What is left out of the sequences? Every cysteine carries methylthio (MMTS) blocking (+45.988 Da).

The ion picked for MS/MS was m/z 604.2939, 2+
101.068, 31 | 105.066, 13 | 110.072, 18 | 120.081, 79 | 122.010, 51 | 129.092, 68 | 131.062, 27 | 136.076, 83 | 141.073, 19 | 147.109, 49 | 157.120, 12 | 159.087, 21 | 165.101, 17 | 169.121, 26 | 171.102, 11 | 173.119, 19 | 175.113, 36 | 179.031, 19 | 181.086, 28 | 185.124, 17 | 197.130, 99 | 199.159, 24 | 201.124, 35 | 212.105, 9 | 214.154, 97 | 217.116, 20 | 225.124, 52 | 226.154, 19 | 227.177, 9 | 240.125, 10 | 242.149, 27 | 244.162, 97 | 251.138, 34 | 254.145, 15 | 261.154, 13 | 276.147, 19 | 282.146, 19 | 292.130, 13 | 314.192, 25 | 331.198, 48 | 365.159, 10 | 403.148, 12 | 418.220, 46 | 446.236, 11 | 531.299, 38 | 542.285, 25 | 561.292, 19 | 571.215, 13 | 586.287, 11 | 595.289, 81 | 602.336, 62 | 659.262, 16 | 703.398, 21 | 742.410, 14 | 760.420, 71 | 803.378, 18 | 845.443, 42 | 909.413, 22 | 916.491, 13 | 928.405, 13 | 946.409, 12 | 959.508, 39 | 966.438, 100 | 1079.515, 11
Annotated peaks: 214.154 = a2, 225.124 = b2-NH3, 226.154 = y2-H2O, 242.149 = b2, 244.162 = y2, 282.146 = b3-NH3, 331.198 = y3, 595.289 = p-H2O++, 659.262 = b7-H2O, 703.398 = y7, 742.410 = y8-H2O, 760.420 = y8, 909.413 = y9, 946.409 = b10-H2O, 966.438 = y10, 1079.515 = y11
Best candidate: QLGCGTALSSPK, 0.99
Mods: only the fixed ones
Formula: C49H86N14O17S2
Bond coverage: 7 of 11
Measured neutral mass: 1206.573 Da
Order not shown by the fragments: T6-S9, P11-K12

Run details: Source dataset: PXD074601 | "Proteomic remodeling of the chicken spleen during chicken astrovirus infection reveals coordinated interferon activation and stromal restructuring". organism=Gallus gallus. Conditions of this sample: strain: specific-pathogen-free White Leghorn; material: spleen; time: 4 days post-infection. The digestion used trypsin. The instrument used was Q Exactive.